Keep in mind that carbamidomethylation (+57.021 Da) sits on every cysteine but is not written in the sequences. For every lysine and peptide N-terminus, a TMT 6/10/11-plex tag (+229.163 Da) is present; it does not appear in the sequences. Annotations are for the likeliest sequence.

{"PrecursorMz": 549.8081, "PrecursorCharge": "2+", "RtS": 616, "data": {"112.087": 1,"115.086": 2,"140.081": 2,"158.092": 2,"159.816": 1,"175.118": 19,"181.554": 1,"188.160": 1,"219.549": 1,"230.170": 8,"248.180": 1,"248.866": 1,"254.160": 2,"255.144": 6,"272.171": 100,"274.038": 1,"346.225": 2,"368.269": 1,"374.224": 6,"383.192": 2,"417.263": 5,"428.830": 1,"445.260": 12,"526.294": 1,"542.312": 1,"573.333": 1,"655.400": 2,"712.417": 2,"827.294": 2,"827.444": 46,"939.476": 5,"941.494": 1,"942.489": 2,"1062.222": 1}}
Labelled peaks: 175.12: y1 +R | 272.17: y2 +P | 374.22: b2 +GS | 445.26: b3 +A | 542.31: b4 +P | 655.40: b5 +L | 712.42: b6 +G | 827.44: b7 +D | 158.09: y1-NH3 | 254.16: y2-H2O | 255.14: y2-NH3 | 346.23: a2 | 417.26: a3 | 383.19: internal PLGD | 112.09: immonium R-NH3 | 230.17: intact tag
Call: GSAPLGDPR
Estimated probability: 0.99
Modified residues: only the fixed ones | Monoisotopic mass: 1097.6032 Da | Precursor mass error: -1.4 ppm | Intensity explained: 89% | Cleavages seen: 7 of 8 | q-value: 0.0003

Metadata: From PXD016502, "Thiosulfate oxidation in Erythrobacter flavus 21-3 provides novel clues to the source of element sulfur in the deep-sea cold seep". Source species: Qipengyuania flava. Proteins were digested with trypsin. Acquisition: HCD on Q Exactive Plus.